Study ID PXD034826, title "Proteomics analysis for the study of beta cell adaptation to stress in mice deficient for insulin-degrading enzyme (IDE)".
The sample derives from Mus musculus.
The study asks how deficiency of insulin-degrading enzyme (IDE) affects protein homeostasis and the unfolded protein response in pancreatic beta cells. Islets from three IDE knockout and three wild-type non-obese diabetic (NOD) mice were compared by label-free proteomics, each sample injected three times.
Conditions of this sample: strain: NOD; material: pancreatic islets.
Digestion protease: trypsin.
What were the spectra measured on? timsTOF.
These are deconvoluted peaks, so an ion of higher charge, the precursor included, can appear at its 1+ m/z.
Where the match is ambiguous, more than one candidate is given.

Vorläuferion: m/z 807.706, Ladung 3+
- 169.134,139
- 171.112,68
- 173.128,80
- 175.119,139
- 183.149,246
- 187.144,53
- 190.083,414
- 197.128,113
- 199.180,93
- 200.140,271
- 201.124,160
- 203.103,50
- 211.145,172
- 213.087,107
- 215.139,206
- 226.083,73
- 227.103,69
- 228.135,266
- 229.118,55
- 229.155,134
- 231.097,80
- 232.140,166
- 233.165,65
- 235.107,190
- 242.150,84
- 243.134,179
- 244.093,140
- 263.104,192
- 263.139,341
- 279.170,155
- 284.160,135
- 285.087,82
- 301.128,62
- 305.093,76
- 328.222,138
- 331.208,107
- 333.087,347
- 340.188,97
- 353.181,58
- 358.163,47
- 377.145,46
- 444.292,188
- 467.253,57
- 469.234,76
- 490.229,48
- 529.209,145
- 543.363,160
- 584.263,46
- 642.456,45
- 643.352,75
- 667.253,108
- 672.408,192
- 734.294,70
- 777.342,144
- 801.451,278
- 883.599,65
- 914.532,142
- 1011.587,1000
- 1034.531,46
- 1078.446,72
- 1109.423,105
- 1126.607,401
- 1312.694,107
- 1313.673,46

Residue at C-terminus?
Arginine, written R.

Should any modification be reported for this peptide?
Yes; carbamidomethylation on the N-terminus and carbamidomethylation on C2.

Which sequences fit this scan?
[Carbamidomethyl]-DC[Carbamidomethyl]PVSSYNEWDPLEEVIVGR
Confidence: high, 85%
Competing matches: D[Carbamidomethyl]C[Carbamidomethyl]PVSSYNEWDPLEEVIVGR (very low, 5%)

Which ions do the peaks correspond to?
  175.12 y1
  232.14 y2
  284.16 internal PVS
  305.09 a2
  331.21 y3
  333.09 b2
  340.19 internal PLE
  358.16 internal EEV
  444.29 y4
  469.23 internal PLEE
  529.21 b4
  543.36 y5
  672.41 y6
  801.45 y7
  914.53 y8
  1011.59 y9
  1109.42 b9
  1126.61 y10
  1312.69 y11